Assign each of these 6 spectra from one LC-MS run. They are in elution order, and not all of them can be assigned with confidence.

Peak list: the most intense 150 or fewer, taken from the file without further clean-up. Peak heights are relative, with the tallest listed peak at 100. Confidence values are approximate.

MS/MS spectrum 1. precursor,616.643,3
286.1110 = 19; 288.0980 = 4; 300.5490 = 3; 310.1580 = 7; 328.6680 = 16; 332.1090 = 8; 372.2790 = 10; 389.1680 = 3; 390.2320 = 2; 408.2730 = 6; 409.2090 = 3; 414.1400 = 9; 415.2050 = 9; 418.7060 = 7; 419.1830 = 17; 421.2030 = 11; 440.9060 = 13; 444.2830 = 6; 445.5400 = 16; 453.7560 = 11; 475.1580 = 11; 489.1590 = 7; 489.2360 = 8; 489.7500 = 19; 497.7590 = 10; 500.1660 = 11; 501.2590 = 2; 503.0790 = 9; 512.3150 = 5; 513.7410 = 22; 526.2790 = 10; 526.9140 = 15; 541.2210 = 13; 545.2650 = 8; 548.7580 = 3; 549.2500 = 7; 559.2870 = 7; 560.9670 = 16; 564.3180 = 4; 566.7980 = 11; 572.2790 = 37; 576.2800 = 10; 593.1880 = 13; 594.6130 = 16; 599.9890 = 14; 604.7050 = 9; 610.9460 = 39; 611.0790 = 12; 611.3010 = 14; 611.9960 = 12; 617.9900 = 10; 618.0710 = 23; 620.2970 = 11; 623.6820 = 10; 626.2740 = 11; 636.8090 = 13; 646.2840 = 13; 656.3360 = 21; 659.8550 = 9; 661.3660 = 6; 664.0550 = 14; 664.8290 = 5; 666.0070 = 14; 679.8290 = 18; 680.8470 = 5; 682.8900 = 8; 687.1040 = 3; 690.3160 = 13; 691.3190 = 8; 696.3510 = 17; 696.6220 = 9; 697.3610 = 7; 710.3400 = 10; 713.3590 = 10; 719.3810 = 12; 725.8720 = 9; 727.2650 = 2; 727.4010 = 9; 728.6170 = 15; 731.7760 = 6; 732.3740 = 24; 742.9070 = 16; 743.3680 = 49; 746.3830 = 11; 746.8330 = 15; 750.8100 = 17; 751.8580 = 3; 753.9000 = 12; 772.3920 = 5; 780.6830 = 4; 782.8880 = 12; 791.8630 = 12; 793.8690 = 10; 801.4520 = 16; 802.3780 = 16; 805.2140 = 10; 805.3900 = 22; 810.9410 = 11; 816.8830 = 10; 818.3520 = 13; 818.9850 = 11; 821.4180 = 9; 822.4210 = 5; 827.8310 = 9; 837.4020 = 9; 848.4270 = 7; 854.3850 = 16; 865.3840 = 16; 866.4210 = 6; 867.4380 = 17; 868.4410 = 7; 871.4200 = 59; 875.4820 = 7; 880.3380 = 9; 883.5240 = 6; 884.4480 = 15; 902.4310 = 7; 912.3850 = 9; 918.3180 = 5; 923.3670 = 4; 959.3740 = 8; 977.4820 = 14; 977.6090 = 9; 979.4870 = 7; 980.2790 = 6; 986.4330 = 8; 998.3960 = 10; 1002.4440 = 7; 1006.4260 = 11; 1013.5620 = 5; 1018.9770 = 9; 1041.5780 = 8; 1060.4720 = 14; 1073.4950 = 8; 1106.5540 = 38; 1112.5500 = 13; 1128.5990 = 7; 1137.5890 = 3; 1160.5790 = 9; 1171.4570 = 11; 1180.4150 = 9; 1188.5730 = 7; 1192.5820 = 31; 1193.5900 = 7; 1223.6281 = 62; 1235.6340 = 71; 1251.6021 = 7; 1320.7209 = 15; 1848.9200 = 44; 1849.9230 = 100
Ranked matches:
- LQWEVSFELGTPGPER at M+3	30%
- anything else	70%
Ions assigned:
b6 743.37
b5 656.34
y6(2+) 328.67
y14(2+) 802.38
y14-17(2+) 793.87
y7 713.36
b8-17 1002.44
y15(2+) 866.42

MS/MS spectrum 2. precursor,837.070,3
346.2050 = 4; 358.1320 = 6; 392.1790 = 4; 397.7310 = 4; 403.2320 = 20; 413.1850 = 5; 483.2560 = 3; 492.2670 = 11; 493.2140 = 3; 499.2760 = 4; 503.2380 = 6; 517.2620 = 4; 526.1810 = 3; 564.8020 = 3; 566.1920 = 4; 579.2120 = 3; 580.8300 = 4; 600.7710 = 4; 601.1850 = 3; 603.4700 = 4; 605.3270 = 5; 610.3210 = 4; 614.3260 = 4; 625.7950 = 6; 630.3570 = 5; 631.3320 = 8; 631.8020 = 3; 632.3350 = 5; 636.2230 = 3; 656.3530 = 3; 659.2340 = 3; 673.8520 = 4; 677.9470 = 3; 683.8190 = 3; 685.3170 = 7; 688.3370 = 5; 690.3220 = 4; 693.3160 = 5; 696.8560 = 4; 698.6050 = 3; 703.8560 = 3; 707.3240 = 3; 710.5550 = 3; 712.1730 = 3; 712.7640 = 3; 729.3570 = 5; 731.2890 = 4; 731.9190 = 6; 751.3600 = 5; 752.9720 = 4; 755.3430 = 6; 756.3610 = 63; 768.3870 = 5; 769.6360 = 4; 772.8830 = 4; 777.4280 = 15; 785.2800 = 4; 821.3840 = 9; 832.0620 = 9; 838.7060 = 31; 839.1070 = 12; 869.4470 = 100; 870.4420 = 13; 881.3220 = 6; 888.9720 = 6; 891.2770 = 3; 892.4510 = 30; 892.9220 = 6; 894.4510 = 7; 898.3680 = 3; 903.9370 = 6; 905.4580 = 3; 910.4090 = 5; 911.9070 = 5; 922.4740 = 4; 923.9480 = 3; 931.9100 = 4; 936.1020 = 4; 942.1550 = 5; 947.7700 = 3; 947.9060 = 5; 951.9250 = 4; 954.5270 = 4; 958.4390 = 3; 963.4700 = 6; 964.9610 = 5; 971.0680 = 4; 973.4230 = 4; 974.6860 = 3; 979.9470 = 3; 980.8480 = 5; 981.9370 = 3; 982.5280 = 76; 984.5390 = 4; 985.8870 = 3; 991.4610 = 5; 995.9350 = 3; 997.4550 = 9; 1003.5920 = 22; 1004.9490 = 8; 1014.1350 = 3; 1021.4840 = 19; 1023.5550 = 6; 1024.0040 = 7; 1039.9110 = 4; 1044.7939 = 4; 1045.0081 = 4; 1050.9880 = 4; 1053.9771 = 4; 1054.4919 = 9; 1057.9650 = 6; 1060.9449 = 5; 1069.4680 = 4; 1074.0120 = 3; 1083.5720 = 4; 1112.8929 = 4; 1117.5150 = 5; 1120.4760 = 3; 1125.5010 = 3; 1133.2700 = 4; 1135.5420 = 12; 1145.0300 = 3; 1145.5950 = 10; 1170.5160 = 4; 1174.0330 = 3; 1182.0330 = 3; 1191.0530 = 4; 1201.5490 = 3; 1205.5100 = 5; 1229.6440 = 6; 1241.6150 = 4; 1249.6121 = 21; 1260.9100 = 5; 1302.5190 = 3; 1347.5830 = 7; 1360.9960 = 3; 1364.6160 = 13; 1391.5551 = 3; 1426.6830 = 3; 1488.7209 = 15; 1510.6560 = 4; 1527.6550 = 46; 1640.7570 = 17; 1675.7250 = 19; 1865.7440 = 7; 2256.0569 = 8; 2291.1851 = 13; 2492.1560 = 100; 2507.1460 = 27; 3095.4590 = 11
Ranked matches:
- TSRPENAIIYNN(+0.98)NEDFQVGQAK	60%
- TSRPENAIIYN(+0.98)NNEDFQVGQAK	35%
Ions assigned, assuming the first:
b8 869.45
b9 982.53
b7 756.36
y13 1527.66
y8 892.45
y4 403.23
y9 1021.48
y14 1640.76
y7 777.43
b13 1488.72
y12 1364.62
y10 1135.54
b10 1145.60
b6 685.32
y12-17 1347.58
y13-18(2+) 755.34
y11(2+) 625.80
y16-18(2+) 903.94
y6 630.36
y10-18 1117.52
b11-18 1241.62
y13-17 1510.66
y3 346.21
b18(2+) 1053.98
b16-17(2+) 931.91
b21(2+) 1182.03
y19-18(2+) 1074.01
b9-17(2+) 483.26
b17-17(2+) 995.94

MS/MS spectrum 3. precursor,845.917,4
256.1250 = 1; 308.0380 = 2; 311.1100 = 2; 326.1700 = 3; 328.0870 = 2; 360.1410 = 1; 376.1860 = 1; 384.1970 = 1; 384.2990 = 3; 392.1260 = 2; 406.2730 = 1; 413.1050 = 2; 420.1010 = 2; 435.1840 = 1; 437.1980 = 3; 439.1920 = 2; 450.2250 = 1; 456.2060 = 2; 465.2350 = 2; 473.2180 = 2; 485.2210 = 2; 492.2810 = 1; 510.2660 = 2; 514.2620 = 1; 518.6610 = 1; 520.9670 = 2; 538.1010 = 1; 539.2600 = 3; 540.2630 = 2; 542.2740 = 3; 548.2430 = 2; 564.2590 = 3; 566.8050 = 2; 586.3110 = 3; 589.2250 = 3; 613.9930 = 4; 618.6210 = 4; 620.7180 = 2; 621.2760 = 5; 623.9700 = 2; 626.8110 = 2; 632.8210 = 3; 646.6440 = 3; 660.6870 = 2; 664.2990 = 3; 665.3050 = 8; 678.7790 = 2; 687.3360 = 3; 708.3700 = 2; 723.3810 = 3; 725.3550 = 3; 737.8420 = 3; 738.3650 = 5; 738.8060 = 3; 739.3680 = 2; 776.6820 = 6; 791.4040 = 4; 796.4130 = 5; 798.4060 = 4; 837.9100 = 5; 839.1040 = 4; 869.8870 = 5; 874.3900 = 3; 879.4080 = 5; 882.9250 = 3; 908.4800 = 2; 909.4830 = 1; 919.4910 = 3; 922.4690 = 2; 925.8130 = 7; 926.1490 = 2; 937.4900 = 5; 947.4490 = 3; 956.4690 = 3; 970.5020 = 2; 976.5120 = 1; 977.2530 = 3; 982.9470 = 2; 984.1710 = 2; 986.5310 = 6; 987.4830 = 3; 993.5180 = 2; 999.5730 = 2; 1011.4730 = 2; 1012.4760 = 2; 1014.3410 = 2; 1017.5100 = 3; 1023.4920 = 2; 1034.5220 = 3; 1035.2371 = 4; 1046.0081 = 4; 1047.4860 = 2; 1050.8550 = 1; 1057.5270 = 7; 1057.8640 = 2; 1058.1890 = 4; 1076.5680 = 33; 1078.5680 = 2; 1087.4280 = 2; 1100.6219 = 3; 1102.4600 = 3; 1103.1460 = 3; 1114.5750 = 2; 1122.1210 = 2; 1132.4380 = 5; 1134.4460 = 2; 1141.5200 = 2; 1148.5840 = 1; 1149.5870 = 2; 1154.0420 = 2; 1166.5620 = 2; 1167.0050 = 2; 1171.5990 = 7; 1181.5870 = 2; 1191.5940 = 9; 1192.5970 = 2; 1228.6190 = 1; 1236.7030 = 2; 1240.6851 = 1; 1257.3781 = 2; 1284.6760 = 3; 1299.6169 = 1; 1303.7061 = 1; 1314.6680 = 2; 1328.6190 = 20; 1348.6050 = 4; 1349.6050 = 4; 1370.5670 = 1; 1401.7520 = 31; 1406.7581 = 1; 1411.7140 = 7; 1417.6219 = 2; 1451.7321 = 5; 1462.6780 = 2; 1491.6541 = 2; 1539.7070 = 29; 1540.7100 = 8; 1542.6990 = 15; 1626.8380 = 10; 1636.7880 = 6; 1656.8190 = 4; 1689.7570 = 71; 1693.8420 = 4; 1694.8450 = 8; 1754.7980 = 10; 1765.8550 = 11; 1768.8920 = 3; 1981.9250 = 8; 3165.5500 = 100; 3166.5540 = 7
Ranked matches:
- SQPMM(+31.99)PVSRPM(+15.99)GPVPNPQPIDPASLEEFKR	10%
- SQPM(+31.99)M(+15.99)PVSRPMGPVPNPQPIDPASLEEFKR	10%
- SQPM(+31.99)MPVSRPM(+15.99)GPVPNPQPIDPASLEEFKR	10%
- anything else	70%
Ions assigned, assuming the first:
y28 3165.55
y9 1076.57
y12 1401.75
b28(2+) 1539.71
b25-17(2+) 1328.62
b16 1754.80
y14 1626.84
y10 1191.59
y28 isotope 3166.55
int(PID) 326.17
y5 708.37
y7 908.48
y10 isotope 1192.60
y27(3+) 1023.49
int(PMM(+31.99)) 392.13
y7 isotope 909.48

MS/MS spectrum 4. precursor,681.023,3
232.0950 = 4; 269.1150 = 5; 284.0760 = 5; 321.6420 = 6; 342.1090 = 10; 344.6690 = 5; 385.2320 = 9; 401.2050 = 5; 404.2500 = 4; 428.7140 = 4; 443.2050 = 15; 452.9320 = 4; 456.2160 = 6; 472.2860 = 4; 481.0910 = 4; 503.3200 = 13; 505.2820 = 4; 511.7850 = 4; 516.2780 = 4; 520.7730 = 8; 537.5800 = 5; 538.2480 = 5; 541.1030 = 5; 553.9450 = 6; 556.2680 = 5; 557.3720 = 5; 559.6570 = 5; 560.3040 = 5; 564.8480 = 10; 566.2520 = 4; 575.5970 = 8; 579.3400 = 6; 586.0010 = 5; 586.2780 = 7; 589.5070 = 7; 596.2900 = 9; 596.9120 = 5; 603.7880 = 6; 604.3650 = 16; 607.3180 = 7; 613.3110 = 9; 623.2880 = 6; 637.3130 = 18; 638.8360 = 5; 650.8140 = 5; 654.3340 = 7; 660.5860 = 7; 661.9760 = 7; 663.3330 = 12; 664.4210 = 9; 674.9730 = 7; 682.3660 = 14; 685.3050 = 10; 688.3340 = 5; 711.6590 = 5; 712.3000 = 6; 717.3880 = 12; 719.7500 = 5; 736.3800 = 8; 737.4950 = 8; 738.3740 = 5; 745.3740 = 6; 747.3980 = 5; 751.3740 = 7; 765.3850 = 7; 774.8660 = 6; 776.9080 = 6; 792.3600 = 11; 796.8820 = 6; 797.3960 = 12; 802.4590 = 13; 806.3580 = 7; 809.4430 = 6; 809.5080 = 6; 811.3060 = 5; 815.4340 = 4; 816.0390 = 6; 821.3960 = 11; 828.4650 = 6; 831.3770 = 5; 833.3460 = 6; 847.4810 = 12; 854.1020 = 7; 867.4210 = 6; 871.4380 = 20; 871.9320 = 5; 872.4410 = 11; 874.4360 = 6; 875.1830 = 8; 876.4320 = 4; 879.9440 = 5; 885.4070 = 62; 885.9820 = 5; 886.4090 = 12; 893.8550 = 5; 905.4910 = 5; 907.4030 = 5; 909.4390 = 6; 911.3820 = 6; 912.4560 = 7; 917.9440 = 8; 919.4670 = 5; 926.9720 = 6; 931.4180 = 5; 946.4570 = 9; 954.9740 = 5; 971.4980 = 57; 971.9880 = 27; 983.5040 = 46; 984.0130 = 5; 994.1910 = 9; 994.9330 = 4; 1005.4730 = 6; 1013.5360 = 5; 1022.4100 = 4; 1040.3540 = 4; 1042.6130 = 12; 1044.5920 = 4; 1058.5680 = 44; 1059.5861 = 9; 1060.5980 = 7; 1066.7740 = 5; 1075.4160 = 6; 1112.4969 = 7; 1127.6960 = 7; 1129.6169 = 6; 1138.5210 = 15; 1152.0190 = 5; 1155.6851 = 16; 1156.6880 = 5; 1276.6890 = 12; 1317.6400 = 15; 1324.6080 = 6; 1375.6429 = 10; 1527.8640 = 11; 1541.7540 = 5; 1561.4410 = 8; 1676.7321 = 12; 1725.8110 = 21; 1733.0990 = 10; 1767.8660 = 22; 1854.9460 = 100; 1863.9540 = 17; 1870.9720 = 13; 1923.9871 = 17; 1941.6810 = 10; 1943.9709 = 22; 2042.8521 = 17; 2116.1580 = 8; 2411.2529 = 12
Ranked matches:
- VSLDVNHFAPDELTVK(+27.99)TK	80%
- VSLDVNHFAPDELTVKTK(+27.99)	5%
- anything else	15%
Ions assigned, assuming the first:
y16 1854.95
y17(2+) 971.50
b9 983.50
y9 1058.57
y15(2+) 871.44
y17-18 1923.99
y5 604.37
y4 503.32
y11 1276.69
b7 765.39
b8 912.46
y10 1129.62
y7-18 828.47
b12 1324.61
y15(2+) isotope 871.93
y11(2+) 638.84
y16-17(2+) 919.47
y3 404.25

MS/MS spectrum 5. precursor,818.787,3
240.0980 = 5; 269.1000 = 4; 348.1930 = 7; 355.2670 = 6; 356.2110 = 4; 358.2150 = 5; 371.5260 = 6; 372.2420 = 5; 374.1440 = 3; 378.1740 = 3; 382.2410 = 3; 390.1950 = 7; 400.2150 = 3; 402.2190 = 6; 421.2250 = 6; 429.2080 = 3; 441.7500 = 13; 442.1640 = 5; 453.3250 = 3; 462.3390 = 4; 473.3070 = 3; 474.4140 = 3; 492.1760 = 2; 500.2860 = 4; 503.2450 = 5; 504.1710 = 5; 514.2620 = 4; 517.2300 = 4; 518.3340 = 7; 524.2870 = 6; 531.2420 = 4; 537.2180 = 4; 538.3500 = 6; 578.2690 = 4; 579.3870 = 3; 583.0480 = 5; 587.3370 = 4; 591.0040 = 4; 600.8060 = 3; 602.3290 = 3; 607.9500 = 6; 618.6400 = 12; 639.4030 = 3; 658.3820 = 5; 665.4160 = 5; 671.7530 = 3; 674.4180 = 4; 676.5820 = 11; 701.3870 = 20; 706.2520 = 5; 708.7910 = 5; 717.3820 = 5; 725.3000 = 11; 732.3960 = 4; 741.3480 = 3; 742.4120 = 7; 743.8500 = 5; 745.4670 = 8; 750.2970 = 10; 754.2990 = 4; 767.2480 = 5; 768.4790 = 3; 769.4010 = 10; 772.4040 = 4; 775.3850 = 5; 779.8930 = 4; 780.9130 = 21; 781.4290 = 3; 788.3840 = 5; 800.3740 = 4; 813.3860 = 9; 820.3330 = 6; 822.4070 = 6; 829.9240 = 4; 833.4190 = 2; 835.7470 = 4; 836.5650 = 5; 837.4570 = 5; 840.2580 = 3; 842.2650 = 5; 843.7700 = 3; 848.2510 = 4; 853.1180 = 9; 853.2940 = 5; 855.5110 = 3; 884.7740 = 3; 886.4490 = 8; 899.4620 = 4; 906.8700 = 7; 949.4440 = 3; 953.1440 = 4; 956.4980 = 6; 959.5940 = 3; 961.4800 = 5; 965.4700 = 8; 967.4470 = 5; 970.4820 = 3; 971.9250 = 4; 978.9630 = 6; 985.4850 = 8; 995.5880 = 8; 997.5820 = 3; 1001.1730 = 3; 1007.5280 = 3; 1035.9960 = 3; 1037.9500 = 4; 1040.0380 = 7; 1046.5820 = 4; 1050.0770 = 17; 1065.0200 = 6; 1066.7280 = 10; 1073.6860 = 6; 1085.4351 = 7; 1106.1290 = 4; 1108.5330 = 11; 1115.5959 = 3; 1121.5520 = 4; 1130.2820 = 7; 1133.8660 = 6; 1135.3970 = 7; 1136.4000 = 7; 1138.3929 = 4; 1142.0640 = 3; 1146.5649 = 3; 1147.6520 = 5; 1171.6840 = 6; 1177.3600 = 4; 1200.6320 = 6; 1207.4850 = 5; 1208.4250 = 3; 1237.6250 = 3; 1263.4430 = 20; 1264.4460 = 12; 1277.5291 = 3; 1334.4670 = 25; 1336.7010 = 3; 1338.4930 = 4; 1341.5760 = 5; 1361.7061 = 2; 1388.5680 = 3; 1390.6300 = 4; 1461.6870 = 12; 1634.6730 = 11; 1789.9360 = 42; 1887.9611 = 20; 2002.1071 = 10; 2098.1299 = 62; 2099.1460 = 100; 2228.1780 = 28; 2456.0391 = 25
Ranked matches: unknown

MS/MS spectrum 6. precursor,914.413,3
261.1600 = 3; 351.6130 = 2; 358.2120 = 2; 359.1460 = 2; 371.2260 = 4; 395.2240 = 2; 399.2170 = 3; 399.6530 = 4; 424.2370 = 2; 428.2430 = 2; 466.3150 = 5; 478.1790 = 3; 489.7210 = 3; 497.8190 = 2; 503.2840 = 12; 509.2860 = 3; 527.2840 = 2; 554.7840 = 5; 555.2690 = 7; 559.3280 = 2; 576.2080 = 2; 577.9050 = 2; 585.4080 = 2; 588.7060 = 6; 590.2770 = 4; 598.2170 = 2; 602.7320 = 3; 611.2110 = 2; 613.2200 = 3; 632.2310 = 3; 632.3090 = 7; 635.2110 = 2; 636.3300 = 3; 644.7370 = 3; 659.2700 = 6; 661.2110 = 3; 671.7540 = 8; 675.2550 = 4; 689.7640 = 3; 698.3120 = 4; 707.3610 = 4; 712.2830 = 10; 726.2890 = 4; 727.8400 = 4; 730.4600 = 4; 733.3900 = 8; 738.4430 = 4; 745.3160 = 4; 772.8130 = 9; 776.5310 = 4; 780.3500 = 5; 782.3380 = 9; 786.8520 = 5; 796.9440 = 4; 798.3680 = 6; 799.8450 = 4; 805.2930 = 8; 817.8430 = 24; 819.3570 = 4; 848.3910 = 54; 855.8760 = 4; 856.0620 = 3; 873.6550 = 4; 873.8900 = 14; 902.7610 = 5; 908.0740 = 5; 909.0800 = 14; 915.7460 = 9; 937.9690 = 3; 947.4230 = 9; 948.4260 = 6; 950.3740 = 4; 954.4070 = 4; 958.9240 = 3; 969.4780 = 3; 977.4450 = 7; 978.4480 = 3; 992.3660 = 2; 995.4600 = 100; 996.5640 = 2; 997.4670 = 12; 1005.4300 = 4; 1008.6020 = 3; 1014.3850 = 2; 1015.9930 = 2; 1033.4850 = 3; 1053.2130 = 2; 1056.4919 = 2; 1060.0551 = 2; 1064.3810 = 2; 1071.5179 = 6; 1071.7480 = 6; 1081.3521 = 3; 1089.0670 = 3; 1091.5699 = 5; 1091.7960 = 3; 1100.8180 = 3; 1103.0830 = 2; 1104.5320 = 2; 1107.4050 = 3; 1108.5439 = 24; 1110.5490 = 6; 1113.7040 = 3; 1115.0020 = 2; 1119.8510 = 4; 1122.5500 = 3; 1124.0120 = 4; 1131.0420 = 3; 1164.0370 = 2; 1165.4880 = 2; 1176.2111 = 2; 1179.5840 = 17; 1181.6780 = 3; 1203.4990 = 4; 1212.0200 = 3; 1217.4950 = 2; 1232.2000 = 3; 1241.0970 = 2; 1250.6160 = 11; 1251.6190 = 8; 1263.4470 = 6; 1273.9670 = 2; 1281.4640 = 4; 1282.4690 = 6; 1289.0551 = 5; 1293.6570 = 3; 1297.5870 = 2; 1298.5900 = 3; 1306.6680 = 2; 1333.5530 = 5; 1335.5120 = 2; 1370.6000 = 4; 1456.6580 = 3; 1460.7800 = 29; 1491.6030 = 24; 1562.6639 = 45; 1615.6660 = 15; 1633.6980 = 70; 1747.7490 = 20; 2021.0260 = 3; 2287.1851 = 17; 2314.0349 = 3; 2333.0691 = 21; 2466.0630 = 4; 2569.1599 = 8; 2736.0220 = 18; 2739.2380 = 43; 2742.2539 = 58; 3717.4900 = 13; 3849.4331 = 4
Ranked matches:
- SSSFSDTLEESSPIAAIFDTENLEK plus an aluminium ion in place of three protons (+23.958 Da), site not determined	90%
Ions assigned:
y8 995.46
b16 1633.70
y7 848.39
b15 1562.66
y13 1460.78
y9 1108.54
b14 1491.60
y21 2333.07
y10 1179.58
b16-18 1615.67
y4 503.28
y11 1250.62
b7 712.28
y11 isotope 1251.62
y8-18 977.45
b12-18 1263.45
b12 isotope 1282.47
y9(2+) 554.78
b9 954.41
b23 2466.06
b12 1281.46
y3-18 371.23
y8-17(2+) 489.72
y8-18 isotope 978.45
b10 1107.41
y17(2+) 958.92
int(IF) 261.16
y20-17(2+) 1115.00

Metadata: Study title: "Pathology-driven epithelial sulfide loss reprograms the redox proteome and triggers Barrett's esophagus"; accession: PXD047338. Organism(s): Homo sapiens. The sample: material: esophageal biopsy. The proteins were cleaved with trypsin. The instrument used was timsTOF Pro 2.